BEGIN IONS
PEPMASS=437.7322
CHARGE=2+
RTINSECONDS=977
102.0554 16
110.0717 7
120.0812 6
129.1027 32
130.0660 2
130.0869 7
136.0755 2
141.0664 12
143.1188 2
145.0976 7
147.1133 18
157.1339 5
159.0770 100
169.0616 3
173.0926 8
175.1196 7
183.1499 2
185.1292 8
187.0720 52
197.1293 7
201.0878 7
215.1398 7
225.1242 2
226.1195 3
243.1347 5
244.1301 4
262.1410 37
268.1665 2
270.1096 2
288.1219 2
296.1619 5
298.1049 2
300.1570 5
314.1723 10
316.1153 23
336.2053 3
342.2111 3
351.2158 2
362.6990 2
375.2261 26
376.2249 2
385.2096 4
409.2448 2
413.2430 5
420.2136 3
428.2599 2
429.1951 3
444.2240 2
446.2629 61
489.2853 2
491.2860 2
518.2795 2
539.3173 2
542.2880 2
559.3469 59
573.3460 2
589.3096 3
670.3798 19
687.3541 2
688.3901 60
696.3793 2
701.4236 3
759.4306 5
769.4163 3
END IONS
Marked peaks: 147.11 [y1 +K] | 262.14 [y2 +D] | 375.23 [y3 +L] | 446.26 [y4 +A] | 559.35 [y5 +I] | 688.39 [y6 +E] | 759.43 [y7 +A] | 187.07 [b2 +DA] | 316.12 [b3 +E] | 429.20 [b4 +I] | 129.10 [y1-H2O] | 130.09 [y1-NH3] | 244.13 [y2-H2O] | 670.38 [y6-H2O] | 169.06 [b2-H2O] | 298.10 [b3-H2O] | 159.08 [a2] | 288.12 [a3] | 157.13 [IA-CO internal] | 173.09 [AE-CO internal] | 185.13 [IA internal] | 201.09 [AE internal] | 215.14 [EI-CO internal] | 225.12 [EI-H2O internal] | 243.13 [EI internal] | 296.16 [AEI-H2O internal] | 300.16 [ALD internal] | 314.17 [AEI internal] | 385.21 [AEIA internal] | 413.24 [IALD internal] | 102.06 [imm(E)]
Peptide matches:
1. DAEIALDK | 0.99
Monoisotopic mass: 873.4444 Da | Intensity explained: 85% | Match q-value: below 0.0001 | Protein: Serine hydroxymethyltransferase (glyA, Q72CT0) | Protein positions: 326-333 | Order not fixed by the main ion series: none

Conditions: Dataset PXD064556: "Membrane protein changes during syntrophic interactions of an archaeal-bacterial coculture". The study covers Nitratidesulfovibrio vulgaris str. Hildenborough and Methanococcus maripaludis S2. Conditions of this sample: material: whole cells; medium: CCMA medium, anaerobic, 37 °C; time: stationary phase. Enzyme used for proteolysis: trypsin. Acquisition details: instrument Orbitrap Exploris 480, fragmentation HCD.